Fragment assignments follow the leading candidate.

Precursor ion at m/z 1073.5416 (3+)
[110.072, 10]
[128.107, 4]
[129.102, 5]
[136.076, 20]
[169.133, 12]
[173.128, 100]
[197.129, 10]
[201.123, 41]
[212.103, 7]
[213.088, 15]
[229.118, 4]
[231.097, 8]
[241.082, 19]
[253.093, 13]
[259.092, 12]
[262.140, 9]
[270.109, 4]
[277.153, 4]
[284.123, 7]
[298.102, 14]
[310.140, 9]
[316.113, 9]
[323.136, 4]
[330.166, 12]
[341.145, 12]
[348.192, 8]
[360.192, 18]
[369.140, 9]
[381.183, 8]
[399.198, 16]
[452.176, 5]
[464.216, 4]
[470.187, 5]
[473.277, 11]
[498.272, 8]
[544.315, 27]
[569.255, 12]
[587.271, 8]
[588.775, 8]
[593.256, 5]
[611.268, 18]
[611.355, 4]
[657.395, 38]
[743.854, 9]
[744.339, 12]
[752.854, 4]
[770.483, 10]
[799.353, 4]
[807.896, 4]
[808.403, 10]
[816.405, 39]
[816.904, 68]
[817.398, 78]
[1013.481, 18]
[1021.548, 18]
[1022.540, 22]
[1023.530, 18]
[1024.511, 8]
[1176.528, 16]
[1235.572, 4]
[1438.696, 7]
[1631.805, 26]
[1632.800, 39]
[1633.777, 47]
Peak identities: 262.140 -> y2 +DK, 399.198 -> y3 +H, 498.272 -> y4 +V, 611.355 -> y5 +L, 1022.540 -> y9, 1438.696 -> y13, 1632.800 -> y15 +PP, 816.904 -> y15²⁺, 201.123 -> b2 +TV, 330.166 -> b3 +E, 587.271 -> b6 +EGA, 1013.481 -> b10, 1176.528 -> b11 +Y, 129.102 -> y1-H2O, 381.183 -> y3-H2O, 1235.572 -> y11-NH3, 807.896 -> y15-H2O²⁺, 808.403 -> y15-NH3²⁺, 569.255 -> b6-H2O, 799.353 -> b8-H2O, 173.128 -> a2, 169.133 -> internal-PV-CO, 197.129 -> internal-PV, 213.088 -> internal-PD, 229.118 -> internal-VE, 231.097 -> internal-ET, 241.082 -> internal-EE-H2O, 253.093 -> internal-HD, 259.092 -> internal-EE, 310.140 -> internal-PPD, 316.113 -> internal-EEG, 348.192 -> internal-YLA, 360.192 -> internal-PVY, 473.277 -> internal-PVYL, 544.315 -> internal-PVYLA, 611.268 -> internal-PPDATE, 110.072 -> immonium H, 136.076 -> immonium Y, 817.398 -> y15²⁺ 13C
Best match: TVEEGAETPVYLALLPPDATEPQGQ(deam)LVHDK, probability 0.50; or TVEEGAETPVYLALLPPDATEPQ(deam)GQLVHDK, probability 0.40
Positional isomers that this scan does not fully resolve.
Source protein: Carbonyl reductase [NADPH] 3 (CBR3, O75828) | Position in protein: 243-272 | Protein's organism: Homo sapiens | Observed mass: 3217.603 Da

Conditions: Material from Homo sapiens was analysed. Protease for the digest: trypsin. MS/MS fragmentation: HCD.